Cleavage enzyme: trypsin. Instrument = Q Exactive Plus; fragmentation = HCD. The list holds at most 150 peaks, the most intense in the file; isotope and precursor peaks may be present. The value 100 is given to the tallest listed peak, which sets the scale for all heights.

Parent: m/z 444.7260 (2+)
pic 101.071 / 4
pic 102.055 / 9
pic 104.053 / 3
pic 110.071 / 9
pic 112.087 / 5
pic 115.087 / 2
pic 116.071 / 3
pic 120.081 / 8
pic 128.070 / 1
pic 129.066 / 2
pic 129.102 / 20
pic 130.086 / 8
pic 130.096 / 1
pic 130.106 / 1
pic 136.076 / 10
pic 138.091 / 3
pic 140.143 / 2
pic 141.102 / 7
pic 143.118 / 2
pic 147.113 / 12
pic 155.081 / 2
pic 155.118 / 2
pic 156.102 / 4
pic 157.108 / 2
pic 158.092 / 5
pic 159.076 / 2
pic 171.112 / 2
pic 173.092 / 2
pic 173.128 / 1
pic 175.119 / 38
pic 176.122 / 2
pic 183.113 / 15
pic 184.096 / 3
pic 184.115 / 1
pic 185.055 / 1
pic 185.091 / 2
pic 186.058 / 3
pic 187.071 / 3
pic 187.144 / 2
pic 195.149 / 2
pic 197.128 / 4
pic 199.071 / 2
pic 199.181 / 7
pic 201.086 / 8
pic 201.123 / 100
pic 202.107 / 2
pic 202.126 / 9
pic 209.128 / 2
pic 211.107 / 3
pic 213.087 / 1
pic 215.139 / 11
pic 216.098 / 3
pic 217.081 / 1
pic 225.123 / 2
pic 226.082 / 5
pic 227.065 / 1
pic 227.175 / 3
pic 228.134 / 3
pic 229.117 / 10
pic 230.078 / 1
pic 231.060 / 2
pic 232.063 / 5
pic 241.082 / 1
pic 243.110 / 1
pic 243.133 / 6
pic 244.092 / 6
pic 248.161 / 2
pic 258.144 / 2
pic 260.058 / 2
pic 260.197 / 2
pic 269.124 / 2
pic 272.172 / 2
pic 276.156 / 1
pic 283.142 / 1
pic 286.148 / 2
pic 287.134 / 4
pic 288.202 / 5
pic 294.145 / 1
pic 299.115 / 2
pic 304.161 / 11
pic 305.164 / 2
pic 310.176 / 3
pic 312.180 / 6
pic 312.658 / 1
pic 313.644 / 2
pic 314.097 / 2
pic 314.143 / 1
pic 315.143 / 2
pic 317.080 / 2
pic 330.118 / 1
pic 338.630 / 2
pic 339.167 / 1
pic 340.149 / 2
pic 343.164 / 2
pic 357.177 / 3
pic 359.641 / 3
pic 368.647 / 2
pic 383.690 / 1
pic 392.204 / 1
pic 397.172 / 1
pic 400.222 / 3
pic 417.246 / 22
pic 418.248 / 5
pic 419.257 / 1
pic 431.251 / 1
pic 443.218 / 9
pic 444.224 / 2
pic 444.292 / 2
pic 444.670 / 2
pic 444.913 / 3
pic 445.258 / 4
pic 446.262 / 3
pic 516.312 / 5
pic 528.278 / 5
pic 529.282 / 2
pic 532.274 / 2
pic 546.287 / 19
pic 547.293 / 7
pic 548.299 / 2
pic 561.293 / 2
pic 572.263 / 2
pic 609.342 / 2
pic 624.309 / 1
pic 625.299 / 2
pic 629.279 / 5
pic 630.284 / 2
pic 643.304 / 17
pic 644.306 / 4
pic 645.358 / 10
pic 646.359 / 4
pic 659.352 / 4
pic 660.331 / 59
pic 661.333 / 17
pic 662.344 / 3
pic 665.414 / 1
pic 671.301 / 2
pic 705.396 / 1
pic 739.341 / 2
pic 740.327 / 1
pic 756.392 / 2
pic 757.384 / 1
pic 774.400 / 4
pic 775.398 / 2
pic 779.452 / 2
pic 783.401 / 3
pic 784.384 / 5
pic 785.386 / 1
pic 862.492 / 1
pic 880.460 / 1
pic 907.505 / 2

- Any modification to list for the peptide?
  None to report.

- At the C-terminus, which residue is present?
  Arginine, i.e. R.

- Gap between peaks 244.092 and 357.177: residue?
  With a residue mass of 113.084, leucine or isoleucine (L/I) matches the gap of 113.085.

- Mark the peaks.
  175.119 (y1) | 417.246 (y3) | 645.358 (y5) | 102.055 (imm(E)) | 244.092 (b2) | 418.248 (y3 iso1) | 288.202 (y2) | 112.087 (imm(R-NH3)) | 226.082 (b2-H2O) | 158.092 (y1-NH3) | 774.400 (y6) | 646.359 (y5 iso1) | 400.222 (y3-NH3) | 357.177 (b3) | 216.098 (a2) | 176.122 (y1 iso1) | 532.274 (y4) | 756.392 (y6-H2O) | 340.149 (b3-NH3) | 775.398 (y6 iso1) | 157.108 (y1-H2O) | 227.065 (b2-NH3) | 339.167 (b3-H2O)

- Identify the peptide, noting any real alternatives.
  NEIDELR [0.95]

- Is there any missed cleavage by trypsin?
  None present.

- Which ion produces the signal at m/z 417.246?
  Ion y3 is the peak at m/z 417.246: the last 3 residues (ELR), charge 1+.